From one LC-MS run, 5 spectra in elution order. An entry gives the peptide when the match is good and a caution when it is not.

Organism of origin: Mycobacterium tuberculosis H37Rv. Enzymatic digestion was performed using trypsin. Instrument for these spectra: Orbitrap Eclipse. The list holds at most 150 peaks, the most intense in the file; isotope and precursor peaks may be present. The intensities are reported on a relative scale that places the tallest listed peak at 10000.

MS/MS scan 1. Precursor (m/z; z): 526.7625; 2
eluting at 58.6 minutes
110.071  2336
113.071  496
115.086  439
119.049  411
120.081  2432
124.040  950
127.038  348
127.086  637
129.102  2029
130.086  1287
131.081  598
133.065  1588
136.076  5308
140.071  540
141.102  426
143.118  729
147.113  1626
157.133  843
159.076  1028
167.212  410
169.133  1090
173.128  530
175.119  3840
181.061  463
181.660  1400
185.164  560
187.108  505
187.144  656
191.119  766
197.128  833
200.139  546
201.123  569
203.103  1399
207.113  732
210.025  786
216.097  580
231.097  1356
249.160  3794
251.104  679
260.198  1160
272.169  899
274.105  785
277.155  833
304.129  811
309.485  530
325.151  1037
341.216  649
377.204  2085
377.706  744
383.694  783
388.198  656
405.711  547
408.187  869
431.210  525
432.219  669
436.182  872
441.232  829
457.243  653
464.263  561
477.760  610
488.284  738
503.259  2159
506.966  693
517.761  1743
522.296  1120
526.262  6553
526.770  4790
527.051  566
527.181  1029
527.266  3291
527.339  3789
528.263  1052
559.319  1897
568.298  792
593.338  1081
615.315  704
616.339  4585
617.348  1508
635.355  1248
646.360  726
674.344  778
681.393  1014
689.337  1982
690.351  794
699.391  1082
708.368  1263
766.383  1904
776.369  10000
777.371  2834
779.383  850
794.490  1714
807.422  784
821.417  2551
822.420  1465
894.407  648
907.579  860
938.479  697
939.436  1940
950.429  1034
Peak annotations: {"175.119": "y1 +R", "432.219": "y3 +QE", "503.259": "y4 +A", "689.337": "y5 +W", "776.369": "y6 +S", "939.436": "y7 +Y", "277.155": "b2 +LY", "249.160": "a2", "517.761": "p-H2O++", "136.076": "imm(Y)", "777.371": "y6 isotope"}
Sequence: LYSWAQER, 99%

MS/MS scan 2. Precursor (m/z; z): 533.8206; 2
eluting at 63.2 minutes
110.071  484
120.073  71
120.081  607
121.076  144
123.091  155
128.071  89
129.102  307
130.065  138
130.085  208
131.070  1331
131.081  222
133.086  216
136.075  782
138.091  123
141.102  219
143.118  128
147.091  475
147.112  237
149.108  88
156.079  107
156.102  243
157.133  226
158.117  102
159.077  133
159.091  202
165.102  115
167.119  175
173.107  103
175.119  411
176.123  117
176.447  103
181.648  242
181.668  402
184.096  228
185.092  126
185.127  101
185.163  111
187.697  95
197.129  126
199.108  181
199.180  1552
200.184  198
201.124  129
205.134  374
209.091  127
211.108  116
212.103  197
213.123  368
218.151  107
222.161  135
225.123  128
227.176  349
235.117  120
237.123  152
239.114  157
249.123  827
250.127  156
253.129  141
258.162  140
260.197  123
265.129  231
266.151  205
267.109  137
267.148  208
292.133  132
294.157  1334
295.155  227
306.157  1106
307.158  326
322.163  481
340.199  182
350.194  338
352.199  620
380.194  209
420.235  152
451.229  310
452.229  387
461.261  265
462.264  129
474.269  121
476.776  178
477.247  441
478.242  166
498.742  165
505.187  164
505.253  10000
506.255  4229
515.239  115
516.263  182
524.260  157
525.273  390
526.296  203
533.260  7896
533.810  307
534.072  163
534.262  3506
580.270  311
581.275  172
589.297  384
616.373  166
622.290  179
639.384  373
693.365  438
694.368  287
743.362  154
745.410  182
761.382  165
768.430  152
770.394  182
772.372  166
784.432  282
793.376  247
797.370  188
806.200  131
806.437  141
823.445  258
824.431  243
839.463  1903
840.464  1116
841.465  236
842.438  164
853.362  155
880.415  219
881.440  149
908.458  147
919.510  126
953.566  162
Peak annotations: {"147.112": "y1 +K", "260.197": "y2 +L", "526.296": "y4 +HE", "639.384": "y5 +L", "768.430": "y6 +E", "839.463": "y7 +A", "420.235": "y7++", "476.776": "y8++ +I", "227.176": "b2 +LI", "806.437": "b7", "129.102": "y1-H2O", "130.085": "y1-NH3", "199.180": "a2", "110.071": "imm(H)", "200.184": "a2 isotope", "840.464": "y7 isotope", "841.465": "y7 2nd isotope"}
Sequence: LIAELHELK with an M+1 precursor, 90%

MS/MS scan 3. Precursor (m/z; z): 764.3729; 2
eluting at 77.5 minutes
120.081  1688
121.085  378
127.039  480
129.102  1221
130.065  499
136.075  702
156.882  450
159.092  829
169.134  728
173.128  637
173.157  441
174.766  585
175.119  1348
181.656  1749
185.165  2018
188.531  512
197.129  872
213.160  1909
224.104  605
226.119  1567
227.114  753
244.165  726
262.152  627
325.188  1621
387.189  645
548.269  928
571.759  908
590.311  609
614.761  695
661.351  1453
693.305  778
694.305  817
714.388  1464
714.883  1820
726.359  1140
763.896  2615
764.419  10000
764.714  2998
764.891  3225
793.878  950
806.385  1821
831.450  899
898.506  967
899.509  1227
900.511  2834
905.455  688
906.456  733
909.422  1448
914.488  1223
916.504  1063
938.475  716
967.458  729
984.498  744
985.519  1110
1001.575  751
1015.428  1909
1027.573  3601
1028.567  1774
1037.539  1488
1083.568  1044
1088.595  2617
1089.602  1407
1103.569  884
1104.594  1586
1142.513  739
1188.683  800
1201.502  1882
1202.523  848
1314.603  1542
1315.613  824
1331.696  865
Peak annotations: {"1015.428": "y9", "1201.502": "y10 +W", "1314.603": "y11 +I", "213.160": "b2 +VI", "714.388": "b6", "129.102": "y1-H2O", "185.165": "a2", "136.075": "imm(Y)", "159.092": "imm(W)", "1315.613": "y11 isotope"}
Sequence: VIIWDSGTYDTEK with an M+1 precursor, 65%

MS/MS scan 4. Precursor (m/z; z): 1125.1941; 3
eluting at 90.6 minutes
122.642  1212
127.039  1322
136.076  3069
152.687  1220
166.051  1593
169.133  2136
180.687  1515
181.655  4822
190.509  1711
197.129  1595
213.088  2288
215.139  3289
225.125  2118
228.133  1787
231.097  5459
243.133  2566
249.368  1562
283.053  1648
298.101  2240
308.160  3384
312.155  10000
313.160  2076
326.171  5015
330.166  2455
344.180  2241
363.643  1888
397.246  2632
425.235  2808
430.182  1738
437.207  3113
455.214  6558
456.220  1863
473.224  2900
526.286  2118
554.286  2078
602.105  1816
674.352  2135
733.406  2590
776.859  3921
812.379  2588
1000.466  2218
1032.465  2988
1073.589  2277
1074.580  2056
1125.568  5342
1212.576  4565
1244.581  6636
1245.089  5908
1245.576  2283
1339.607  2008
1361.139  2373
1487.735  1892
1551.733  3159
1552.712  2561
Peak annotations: {"733.406": "y6", "1551.733": "y14", "243.133": "b2 +EL", "344.180": "b3 +T", "473.224": "b4 +E", "225.125": "b2-H2O", "326.171": "b3-H2O", "455.214": "b4-H2O", "554.286": "b5-H2O", "215.139": "a2", "228.133": "int(IGG)", "312.155": "int(PVD)", "330.166": "int(TEV)", "136.076": "imm(Y)", "313.160": "int(PVD) isotope", "456.220": "b4-H2O isotope"}
Sequence: ELTEVQGEPVDIGGYYAPDSDMTTAVM(+15.99)RPSK with an M+1 precursor, 55%; else ELTEVQGEPVDIGGYYAPDSDM(+15.99)TTAVMRPSK with an M+1 precursor, 5%

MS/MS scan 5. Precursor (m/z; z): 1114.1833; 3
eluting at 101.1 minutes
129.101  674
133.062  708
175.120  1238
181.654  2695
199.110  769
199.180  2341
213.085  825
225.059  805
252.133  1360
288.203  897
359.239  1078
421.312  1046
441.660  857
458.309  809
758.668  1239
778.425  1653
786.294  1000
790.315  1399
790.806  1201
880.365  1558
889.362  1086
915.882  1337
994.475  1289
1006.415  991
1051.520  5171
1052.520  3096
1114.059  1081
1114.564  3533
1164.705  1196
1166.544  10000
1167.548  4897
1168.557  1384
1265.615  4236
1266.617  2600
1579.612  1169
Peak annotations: {"175.120": "y1 +R", "288.203": "y2 +L", "359.239": "y3 +A", "778.425": "y7", "1051.520": "y10 +GSE", "1166.544": "y11 +D", "1265.615": "y12 +V", "199.180": "a2", "199.110": "int(PT)", "1052.520": "y10 isotope", "1167.548": "y11 isotope", "1168.557": "y11 2nd isotope", "1266.617": "y12 isotope"}
Sequence: LLPDFYRPDDLDDDDPTAVDGSESFNAALR with an M+1 precursor, 60%